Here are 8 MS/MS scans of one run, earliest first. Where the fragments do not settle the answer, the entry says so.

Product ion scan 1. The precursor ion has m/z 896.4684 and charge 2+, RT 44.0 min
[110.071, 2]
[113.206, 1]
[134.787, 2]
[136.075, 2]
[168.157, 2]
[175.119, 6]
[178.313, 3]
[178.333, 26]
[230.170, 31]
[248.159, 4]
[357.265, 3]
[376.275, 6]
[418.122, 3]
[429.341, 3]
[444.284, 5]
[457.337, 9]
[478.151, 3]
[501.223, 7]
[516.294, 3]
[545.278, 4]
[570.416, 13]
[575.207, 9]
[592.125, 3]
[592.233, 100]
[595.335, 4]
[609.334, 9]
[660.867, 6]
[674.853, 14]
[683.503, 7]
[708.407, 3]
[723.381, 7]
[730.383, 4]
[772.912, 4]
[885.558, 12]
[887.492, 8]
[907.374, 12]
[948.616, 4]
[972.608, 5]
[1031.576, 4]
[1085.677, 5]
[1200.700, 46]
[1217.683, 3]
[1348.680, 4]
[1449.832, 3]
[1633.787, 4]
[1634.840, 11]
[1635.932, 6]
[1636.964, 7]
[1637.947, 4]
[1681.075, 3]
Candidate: K(+229.16)VLISDSLDPC(+57.02)C(+57.02)R, 50%; (+229.16)-KVLISDSLDPC(+57.02)C(+57.02)R, 40%
Source protein: D-3-phosphoglycerate dehydrogenase (PHGDH, O43175)
Labelled peaks (first sequence): 175.119 is y1, 230.170 is cleaved tag, 418.122 is int(PC(+57.02)C(+57.02)), 429.341 is a2, 457.337 is b2, 478.151 is y3-NH3, 570.416 is b3, 575.207 is y4-NH3, 592.233 is y4, 683.503 is b4, 885.558 is b6, 907.374 is y7, 972.608 is b7, 1085.677 is b8, 1200.700 is b9

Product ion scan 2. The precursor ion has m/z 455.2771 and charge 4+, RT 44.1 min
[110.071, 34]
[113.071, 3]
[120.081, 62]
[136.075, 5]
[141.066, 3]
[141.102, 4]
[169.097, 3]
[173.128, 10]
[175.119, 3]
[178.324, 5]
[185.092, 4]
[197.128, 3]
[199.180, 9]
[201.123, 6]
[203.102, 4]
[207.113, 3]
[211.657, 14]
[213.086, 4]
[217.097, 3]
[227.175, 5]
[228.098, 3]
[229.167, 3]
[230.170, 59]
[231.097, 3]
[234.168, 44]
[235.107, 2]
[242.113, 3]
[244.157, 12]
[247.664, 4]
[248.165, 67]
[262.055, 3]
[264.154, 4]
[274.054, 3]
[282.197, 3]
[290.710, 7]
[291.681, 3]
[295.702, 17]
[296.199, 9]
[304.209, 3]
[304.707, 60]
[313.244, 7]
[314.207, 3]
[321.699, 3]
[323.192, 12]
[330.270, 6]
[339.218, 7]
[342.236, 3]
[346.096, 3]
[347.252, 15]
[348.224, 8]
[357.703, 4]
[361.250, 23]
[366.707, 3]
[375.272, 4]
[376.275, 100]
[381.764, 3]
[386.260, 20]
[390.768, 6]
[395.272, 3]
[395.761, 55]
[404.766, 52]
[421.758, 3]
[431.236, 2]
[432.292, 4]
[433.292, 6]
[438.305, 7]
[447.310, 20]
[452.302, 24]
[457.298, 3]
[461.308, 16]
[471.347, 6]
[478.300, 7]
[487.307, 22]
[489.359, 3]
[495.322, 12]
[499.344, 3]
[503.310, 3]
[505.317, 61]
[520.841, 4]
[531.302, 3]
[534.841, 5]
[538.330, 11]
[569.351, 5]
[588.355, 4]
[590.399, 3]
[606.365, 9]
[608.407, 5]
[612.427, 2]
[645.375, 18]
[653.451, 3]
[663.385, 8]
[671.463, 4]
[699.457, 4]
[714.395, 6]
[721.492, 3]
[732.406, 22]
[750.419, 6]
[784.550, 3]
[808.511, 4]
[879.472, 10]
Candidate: HK(+229.16)IISIFSGTEK(+229.16), 99%
Elemental formula: C78[13C]8H142N18[15N]2O22 | Precursor mass error: -1.3 ppm | Cleavages seen: 10 of 11 | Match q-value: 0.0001 | Source protein: Serine/threonine-protein kinase PAK 2 (PAK2, Q13177)
Labelled peaks: 110.071 is imm(H), 120.081 is imm(F), 173.128 is int(IS-CO), 199.180 is int(II-CO), 201.123 is int(IS), 203.102 is int(TE-CO), 207.113 is int(FS-CO), 213.086 is int(TE-H2O), 217.097 is int(FS-H2O), 227.175 is int(II), 230.170 is cleaved tag, 231.097 is int(TE), 235.107 is int(FS), 244.157 is y2-H2O++, 248.165 is b2++, 295.702 is b3-H2O++, 296.199 is int(IIS-H2O), 304.707 is b3++, 314.207 is int(IIS), 323.192 is y4-H2O++, 361.250 is b4++, 366.707 is y5-H2O++, 376.275 is y1, 395.761 is b5-H2O++, 404.766 is b5++, 452.302 is b6-H2O++, 461.308 is b6++, 471.347 is int(K(+229.16)I), 478.300 is b2-NH3, 487.307 is y2-H2O, 495.322 is b2, 505.317 is y2, 534.841 is b7++, 569.351 is b8-H2O++, 588.355 is y3-H2O, 590.399 is b3-H2O, 606.365 is y3, 608.407 is b3, 645.375 is y4-H2O, 663.385 is y4, 671.463 is int(K(+229.16)IIS), 721.492 is b4, 732.406 is y5-H2O, 750.419 is y5, 879.472 is y6-H2O

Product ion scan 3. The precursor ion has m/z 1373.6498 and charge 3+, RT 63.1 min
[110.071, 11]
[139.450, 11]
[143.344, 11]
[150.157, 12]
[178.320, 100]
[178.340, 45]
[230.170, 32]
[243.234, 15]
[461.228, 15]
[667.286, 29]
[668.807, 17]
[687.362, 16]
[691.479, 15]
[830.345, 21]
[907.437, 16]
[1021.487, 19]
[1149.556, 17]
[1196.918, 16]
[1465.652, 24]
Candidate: (+229.16)-NQSQGYNQWQQGQFWGQK(+229.16)PWSQHYHQGYY via the M+2 peak, 90%
Elemental formula: C184[13C]8H256N50[15N]2O51 | Cleavages seen: 7 of 28 | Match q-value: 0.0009 | Source protein: Heterogeneous nuclear ribonucleoprotein U (HNRNPU, Q00839)
Labelled peaks: 110.071 is imm(H), 230.170 is cleaved tag, 667.286 is y5, 687.362 is b4, 830.345 is y6, 907.437 is b6, 1021.487 is b7, 1149.556 is b8, 1465.652 is y11

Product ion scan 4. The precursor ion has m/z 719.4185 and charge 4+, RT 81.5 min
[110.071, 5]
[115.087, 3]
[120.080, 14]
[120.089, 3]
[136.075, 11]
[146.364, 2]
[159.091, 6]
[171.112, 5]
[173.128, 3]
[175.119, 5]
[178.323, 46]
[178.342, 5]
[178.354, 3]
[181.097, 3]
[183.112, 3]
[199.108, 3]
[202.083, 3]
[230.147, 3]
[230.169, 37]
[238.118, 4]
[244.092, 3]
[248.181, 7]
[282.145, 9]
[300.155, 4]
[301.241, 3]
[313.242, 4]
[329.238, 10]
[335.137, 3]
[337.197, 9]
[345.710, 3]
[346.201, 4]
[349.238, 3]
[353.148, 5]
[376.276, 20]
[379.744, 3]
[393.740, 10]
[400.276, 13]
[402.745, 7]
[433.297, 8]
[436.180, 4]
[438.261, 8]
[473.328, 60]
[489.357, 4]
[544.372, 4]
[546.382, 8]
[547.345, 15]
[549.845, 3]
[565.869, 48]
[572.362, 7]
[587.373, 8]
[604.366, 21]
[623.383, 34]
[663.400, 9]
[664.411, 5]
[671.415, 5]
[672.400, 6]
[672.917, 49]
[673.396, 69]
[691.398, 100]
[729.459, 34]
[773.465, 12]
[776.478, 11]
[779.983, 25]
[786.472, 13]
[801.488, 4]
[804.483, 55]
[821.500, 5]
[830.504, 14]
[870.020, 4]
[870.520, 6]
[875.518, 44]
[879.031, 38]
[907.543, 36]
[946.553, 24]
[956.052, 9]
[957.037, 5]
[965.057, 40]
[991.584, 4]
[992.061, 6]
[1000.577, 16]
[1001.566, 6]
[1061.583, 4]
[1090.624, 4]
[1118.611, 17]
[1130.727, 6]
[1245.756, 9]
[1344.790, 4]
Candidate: (+229.16)-VAFGSLAAN(+0.98)GPTTLVDK(+229.16)VSNPK(+229.16), 99%
Elemental formula: C121[13C]12H219N28[15N]3O38 | Precursor mass error: -0.8 ppm | Cleavages seen: 20 of 21 | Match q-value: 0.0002 | Source protein: Nuclear pore complex protein Nup50 (NUP50, Q9UKX7)
Labelled peaks: 120.080 is imm(F), 171.112 is int(PT-CO), 181.097 is int(PT-H2O), 199.108 is int(PT), 202.083 is int(SN), 230.169 is cleaved tag, 244.092 is int(AN(+0.98)G), 282.145 is int(PTT-H2O), 300.155 is int(PTT), 301.241 is a1, 329.238 is b1, 376.276 is y1, 400.276 is b2, 473.328 is y2, 547.345 is b3, 565.869 is y6++, 572.362 is int(VDK(+229.16)), 587.373 is y3, 604.366 is b4, 623.383 is y7++, 663.400 is a5, 672.917 is y8++, 691.398 is b5, 729.459 is y9++, 773.465 is y5, 779.983 is y10++, 786.472 is b6-H2O, 804.483 is b6, 821.500 is y11-H2O++, 830.504 is y11++, 870.020 is y12-H2O++, 870.520 is y12-NH3++, 875.518 is b7, 879.031 is y12++, 907.543 is y13++, 946.553 is b8, 956.052 is y14-H2O++, 965.057 is y14++, 992.061 is y15-NH3++, 1000.577 is y15++, 1061.583 is b9, 1118.611 is b10, 1130.727 is y6, 1245.756 is y7

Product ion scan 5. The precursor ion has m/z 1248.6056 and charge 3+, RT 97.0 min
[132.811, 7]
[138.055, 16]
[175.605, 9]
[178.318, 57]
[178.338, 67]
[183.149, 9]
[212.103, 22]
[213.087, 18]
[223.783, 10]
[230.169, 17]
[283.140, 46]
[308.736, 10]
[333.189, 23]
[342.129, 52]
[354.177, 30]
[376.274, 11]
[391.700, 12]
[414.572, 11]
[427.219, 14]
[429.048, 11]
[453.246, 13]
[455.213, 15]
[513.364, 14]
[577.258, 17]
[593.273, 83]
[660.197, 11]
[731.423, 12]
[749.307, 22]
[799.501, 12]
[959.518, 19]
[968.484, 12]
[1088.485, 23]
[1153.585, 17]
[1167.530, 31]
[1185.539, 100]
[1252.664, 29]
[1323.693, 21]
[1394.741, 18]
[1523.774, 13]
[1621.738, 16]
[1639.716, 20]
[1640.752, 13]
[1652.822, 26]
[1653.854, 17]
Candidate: (+229.16)-LGLGID(-18.01)EDEVAAEEPNAAVPDEIPPLEGDEDASR, 15%; (+229.16)-LGLGIDED(-18.01)EVAAEEPNAAVPDEIPPLEGDEDASR, 15%
Labelled peaks (first sequence): 212.103 is int(PN), 213.087 is int(PD), 230.169 is cleaved tag, 283.140 is int(PNA), 333.189 is y3, 342.129 is int(PDE), 354.177 is int(PNAA), 453.246 is int(PNAAV), 455.213 is int(PDEI), 513.364 is b3, 577.258 is y5, 593.273 is y11++, 749.307 is y7, 1088.485 is y10, 1153.585 is b9, 1167.530 is y11-H2O, 1185.539 is y11, 1252.664 is b10, 1323.693 is b11, 1394.741 is b12, 1523.774 is b13, 1621.738 is y15-H2O, 1652.822 is b14

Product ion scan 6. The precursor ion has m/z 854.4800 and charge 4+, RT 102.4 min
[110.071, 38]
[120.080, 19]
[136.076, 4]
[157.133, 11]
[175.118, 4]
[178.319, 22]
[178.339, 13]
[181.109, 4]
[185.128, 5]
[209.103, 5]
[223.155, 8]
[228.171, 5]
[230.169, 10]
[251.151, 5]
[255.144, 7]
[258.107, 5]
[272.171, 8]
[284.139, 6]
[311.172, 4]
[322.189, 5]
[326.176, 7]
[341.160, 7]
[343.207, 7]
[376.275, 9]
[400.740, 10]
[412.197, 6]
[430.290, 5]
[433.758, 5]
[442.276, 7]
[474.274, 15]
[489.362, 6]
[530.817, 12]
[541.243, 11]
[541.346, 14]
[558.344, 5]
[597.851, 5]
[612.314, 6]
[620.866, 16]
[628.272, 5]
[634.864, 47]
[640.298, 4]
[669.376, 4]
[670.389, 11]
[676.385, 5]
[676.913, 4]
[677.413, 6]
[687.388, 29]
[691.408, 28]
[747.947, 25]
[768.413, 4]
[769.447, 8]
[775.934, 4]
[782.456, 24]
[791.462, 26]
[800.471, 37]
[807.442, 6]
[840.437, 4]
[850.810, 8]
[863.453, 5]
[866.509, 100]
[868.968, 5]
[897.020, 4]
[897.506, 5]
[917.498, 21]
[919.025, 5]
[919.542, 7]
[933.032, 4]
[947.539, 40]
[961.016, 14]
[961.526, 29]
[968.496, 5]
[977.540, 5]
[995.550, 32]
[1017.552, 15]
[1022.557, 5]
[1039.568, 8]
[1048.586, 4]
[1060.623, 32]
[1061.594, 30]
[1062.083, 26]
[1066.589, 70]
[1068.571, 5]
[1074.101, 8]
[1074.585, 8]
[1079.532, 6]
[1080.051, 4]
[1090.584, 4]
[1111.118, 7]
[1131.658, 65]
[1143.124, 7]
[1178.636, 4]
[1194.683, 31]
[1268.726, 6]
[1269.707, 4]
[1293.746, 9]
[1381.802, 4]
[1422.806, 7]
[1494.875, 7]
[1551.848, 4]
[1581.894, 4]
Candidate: SLQELFLAHILSPWGAEVK(+229.16)AEPVEVVAPR, 90%
Elemental formula: C156[13C]4H253N38[15N]O43 | Precursor mass error: -0.1 ppm | Cleavages seen: 12 of 28 | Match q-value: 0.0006 | Source protein: Poly [ADP-ribose] polymerase 1 (PARP1, P09874)
Labelled peaks: 110.071 is imm(H), 120.080 is imm(F), 175.118 is y1, 230.169 is cleaved tag, 255.144 is y2-NH3, 258.107 is int(GAE), 272.171 is y2, 311.172 is b3-H2O, 322.189 is int(LAH), 326.176 is y3-NH3, 341.160 is int(PWG), 343.207 is y3, 412.197 is int(PWGA), 433.758 is y8++, 442.276 is y4, 541.243 is int(PWGAE), 541.346 is y5, 558.344 is int(K(+229.16)AE), 670.389 is y6, 769.447 is y7, 807.442 is b20+++, 866.509 is y8, 977.540 is y9-H2O, 995.550 is y9, 1039.568 is b9, 1048.586 is b27+++, 1066.589 is y10, 1422.806 is y24++

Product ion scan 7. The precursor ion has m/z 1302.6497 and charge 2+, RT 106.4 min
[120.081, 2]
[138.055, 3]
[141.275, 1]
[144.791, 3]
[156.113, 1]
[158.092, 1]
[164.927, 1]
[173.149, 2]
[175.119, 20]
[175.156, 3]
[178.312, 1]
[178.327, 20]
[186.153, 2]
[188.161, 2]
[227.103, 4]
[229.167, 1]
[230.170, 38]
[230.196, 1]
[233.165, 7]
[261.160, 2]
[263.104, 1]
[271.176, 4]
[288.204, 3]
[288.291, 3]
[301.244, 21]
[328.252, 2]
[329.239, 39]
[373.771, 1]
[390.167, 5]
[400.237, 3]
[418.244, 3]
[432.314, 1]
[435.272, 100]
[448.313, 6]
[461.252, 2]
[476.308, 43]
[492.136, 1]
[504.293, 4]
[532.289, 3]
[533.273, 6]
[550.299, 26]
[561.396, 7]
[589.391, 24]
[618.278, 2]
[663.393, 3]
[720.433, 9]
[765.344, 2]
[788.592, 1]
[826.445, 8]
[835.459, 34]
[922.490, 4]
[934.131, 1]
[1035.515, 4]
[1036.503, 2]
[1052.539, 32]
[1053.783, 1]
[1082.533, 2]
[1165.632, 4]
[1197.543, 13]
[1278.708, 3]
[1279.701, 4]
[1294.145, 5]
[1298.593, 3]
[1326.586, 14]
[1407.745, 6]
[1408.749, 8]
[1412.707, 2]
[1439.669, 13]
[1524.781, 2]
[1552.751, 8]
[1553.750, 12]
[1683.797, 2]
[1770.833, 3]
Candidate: (+229.16)-VFIMDSC(+57.02)DELIPEYLN(+0.98)FIR, 99%
Elemental formula: C116[13C]4H183N24[15N]O35S2 | Precursor mass error: -0.2 ppm | Cleavages seen: 16 of 18 | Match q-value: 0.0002 | Source protein: Heat shock protein HSP 90-beta (HSP90AB1, P08238)
Labelled peaks: 120.081 is imm(F), 158.092 is y1-NH3, 175.119 is y1, 227.103 is int(PE), 230.170 is cleaved tag, 233.165 is int(FI-CO), 261.160 is int(FI), 263.104 is int(N(+0.98)F), 271.176 is y2-NH3, 288.204 is y2, 301.244 is a1, 329.239 is b1, 390.167 is int(PEY), 418.244 is y3-NH3, 435.272 is y3, 448.313 is a2, 476.308 is b2, 492.136 is int(SC(+57.02)DE), 532.289 is y4-H2O, 533.273 is y4-NH3, 550.299 is y4, 561.396 is a3, 589.391 is b3, 618.278 is int(PEYLN(+0.98)), 720.433 is b4, 765.344 is int(PEYLN(+0.98)F), 826.445 is y6, 835.459 is b5, 922.490 is b6, 1035.515 is y8-NH3, 1052.539 is y8, 1082.533 is b7, 1165.632 is y9, 1197.543 is b8, 1278.708 is y10, 1279.701 is y10 isotope, 1294.145 is parent-NH3++, 1298.593 is a9, 1326.586 is b9, 1407.745 is y11, 1408.749 is y11 isotope, 1439.669 is b10, 1552.751 is b11, 1553.750 is b11 isotope

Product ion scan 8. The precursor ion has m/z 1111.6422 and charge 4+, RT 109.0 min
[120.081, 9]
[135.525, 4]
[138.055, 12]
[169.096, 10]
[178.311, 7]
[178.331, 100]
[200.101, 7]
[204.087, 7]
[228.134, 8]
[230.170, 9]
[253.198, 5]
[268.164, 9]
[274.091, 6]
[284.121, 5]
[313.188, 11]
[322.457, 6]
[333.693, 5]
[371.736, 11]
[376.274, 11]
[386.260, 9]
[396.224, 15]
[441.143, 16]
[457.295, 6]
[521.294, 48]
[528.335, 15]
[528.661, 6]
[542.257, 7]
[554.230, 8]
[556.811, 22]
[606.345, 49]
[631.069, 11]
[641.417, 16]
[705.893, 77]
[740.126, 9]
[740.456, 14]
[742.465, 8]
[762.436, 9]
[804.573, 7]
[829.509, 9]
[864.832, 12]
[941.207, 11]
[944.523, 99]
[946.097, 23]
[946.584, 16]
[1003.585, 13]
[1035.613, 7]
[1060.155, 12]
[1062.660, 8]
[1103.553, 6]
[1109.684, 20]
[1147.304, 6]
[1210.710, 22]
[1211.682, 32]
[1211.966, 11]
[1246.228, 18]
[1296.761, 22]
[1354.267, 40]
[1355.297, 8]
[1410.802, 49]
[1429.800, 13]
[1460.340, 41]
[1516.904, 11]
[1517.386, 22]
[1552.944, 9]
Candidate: (+229.16)-GVAALTSDPAVQAIVLDTASDVLDK(+229.16)ASSLIEEAK(+229.16)K(+229.16) via the M+1 peak, 99%
Elemental formula: C185[13C]16H341N43[15N]4O63 | Cleavages seen: 20 of 34 | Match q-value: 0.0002 | Source protein: Talin-1 (TLN1, Q9Y490)
Labelled peaks: 169.096 is int(PA), 200.101 is int(QA), 228.134 is int(VQ), 230.170 is cleaved tag, 268.164 is int(PAV), 313.188 is int(QAI), 376.274 is y1, 386.260 is b2, 396.224 is int(PAVQ), 457.295 is b3, 528.335 is b4, 631.069 is y11+++, 641.417 is b5, 740.126 is y14+++, 740.456 is y14+++ isotope, 742.465 is b6, 804.573 is y3, 829.509 is b7, 864.832 is y18+++, 944.523 is b8, 946.097 is y11++, 1060.155 is y13++, 1062.660 is y5, 1109.684 is y14++, 1210.710 is y16++, 1211.682 is b11, 1246.228 is y17++, 1296.761 is y18++, 1354.267 is y19++, 1410.802 is b13, 1460.340 is y21++, 1516.904 is y22++

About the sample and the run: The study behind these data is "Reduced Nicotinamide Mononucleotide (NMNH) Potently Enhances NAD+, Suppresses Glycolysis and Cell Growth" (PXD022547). The sample under study is from Homo sapiens. Sample details: material: cultured cells. Enzyme used for proteolysis: trypsin. Fragmentation: HCD; instrument: Orbitrap Fusion Lumos.